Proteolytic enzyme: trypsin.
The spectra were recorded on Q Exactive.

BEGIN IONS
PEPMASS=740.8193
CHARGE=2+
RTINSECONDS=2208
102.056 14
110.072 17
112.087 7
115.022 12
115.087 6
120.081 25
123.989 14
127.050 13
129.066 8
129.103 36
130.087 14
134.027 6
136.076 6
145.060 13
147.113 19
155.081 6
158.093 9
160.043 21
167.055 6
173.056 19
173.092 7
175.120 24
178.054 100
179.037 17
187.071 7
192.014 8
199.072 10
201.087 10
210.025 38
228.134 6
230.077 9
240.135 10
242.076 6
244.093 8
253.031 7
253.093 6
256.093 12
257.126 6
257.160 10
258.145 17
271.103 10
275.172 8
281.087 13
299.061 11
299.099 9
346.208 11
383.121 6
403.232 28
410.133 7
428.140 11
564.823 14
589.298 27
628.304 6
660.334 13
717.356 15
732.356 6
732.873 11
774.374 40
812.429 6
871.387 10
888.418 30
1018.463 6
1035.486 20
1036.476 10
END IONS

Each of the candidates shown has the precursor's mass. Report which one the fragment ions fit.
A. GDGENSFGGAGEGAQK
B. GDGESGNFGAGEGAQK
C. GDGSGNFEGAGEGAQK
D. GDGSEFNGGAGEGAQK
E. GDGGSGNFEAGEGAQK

Answer: D
The number of matched b and y ions is 10 for A, 10 for B, 9 for C, 12 for D and 8 for E.

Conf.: 0.99
Assignments: 102.056 = imm E | 120.081 = imm F | 129.103 = y1-H2O | 130.087 = y1-NH3 | 145.060 = a2 | 147.113 = y1 | 173.056 = b2 | 230.077 = b3 | 244.093 = internal-GEG | 257.126 = internal-GAQ | 257.160 = y2-H2O | 258.145 = y2-NH3 | 275.172 = y2 | 299.099 = b4-H2O | 346.208 = y3 | 403.232 = y4 | 428.140 = b5-H2O | 589.298 = y6 | 660.334 = y7 | 717.356 = y8 | 774.374 = y9 | 871.387 = y10-NH3 | 888.418 = y10 | 1018.463 = y11-NH3 | 1035.486 = y11